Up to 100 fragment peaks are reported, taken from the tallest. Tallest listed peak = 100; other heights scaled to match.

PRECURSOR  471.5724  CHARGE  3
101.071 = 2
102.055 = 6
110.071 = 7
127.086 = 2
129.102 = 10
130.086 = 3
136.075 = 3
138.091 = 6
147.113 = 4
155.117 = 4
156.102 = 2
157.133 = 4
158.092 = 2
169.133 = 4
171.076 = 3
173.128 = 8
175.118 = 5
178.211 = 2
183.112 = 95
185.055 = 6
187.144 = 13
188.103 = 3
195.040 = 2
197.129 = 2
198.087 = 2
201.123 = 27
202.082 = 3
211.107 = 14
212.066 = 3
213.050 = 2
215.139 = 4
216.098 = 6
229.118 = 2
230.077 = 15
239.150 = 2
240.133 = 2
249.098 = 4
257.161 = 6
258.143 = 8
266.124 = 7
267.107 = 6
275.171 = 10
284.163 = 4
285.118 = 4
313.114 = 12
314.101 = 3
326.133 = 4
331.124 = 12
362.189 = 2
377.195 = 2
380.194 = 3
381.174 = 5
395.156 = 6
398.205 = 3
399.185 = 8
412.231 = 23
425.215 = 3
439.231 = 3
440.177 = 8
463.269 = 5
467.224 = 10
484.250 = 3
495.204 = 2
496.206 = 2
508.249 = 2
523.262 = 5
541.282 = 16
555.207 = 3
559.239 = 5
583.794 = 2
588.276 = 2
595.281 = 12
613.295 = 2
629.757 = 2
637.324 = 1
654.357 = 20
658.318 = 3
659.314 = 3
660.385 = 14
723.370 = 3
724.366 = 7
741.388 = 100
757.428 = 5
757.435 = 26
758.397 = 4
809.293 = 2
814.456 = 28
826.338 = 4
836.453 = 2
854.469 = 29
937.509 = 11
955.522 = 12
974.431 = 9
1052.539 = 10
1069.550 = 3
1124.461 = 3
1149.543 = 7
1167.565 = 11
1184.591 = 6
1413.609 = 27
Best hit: EVDNTLSLEHQK
Estimated confidence: secure, 99%
Close rivals: n/a
Formula: C59H97N17O23
Matched intensity: 55%
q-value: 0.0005
Measured neutral mass: 1411.695 Da
Peak labels:
101.07,Q immonium
102.06,a1
110.07,H immonium
129.10,y1-H2O
130.09,y1-NH3
138.09,y2^2
147.11,y1
187.14,int TL-CO
188.10,int NT-CO
197.13,int TL-H2O
198.09,int NT-H2O
201.12,a2
202.08,int DN-CO
211.11,b2-H2O
215.14,int TL
216.10,int NT
229.12,b2
230.08,int DN
249.10,int EH-H2O
257.16,y2-H2O
258.14,y2-NH3
266.12,int HQ
267.11,int EH
275.17,y2
313.11,int DNT-H2O
326.13,b3-H2O
331.12,int DNT
362.19,y6-H2O^2
380.19,int LEH
412.23,y3
440.18,b4-H2O
467.22,int SLEH
508.25,int LEHQ
523.26,y4-H2O
559.24,b5
583.79,y10-H2O^2
637.32,y5-NH3
654.36,y5
724.37,y6-NH3
741.39,y6
854.47,y7
937.51,y8-H2O
955.52,y8
1052.54,y9-NH3
1167.57,y10-NH3
1184.59,y10

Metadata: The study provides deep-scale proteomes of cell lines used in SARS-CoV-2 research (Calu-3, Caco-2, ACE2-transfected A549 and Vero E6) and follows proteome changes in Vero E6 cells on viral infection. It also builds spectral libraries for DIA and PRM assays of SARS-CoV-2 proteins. Peptides were generated by digestion with trypsin. Tandem mass spectra were obtained on Orbitrap Fusion Lumos.